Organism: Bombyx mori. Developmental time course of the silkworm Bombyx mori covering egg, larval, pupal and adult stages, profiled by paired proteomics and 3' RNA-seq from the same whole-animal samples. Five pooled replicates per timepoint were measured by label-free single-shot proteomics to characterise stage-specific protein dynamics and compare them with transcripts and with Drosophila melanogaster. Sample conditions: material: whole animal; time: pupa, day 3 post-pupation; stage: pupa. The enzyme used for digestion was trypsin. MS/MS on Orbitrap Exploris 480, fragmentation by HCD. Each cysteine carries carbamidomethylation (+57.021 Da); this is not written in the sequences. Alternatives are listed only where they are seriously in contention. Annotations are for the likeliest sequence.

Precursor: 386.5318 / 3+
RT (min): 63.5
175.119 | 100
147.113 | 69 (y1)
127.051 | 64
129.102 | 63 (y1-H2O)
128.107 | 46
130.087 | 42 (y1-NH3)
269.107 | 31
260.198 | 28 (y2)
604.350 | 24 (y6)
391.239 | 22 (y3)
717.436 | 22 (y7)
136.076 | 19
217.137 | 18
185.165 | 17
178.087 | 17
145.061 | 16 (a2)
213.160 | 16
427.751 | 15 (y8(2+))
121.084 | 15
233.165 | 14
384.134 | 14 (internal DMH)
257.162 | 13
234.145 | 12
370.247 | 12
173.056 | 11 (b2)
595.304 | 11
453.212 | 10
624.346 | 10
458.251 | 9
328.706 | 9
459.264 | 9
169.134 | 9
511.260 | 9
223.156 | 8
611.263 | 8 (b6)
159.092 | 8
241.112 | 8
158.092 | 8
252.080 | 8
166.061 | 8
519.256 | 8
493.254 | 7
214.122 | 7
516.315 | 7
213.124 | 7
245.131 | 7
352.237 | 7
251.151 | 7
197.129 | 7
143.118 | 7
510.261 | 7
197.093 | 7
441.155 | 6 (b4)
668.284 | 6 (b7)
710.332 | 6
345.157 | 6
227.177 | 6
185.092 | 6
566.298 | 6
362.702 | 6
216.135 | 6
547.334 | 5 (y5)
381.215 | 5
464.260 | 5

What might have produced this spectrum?
GDMHIGGVMLK, probability 99%

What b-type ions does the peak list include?
b2, b4, b6 and b7.